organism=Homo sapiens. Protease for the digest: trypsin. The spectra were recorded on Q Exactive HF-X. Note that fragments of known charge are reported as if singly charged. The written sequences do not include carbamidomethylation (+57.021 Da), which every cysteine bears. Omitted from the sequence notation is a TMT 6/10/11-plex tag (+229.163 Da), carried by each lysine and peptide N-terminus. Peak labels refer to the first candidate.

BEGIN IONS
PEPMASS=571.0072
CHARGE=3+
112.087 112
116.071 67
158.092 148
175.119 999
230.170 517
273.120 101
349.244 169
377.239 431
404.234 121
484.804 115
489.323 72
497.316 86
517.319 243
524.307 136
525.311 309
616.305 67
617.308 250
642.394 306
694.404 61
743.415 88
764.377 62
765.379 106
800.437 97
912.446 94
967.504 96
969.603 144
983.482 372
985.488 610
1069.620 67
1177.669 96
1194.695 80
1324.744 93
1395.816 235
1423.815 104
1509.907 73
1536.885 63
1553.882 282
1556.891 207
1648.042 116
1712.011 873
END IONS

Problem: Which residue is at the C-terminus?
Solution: Arginine, written R.

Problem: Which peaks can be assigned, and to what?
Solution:
Imm-R-NH3: 112.087
y1-NH3: 158.092
y1: 175.119
intact tag: 230.170
b2: 404.234
y9 2+: 484.804
a3: 489.323
b3: 517.319
y6: 642.394
b5: 743.415
b6: 800.437
b8: 1069.620
y11-NH3: 1177.669
y11: 1194.695
b11: 1324.744
a12: 1395.816
b12: 1423.815
b13: 1536.885

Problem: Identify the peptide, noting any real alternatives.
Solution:
1. SSLPEGIRPGTVLR - 0.99

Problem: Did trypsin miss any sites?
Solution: There are none.

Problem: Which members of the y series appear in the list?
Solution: y1, y6, y9 and y11.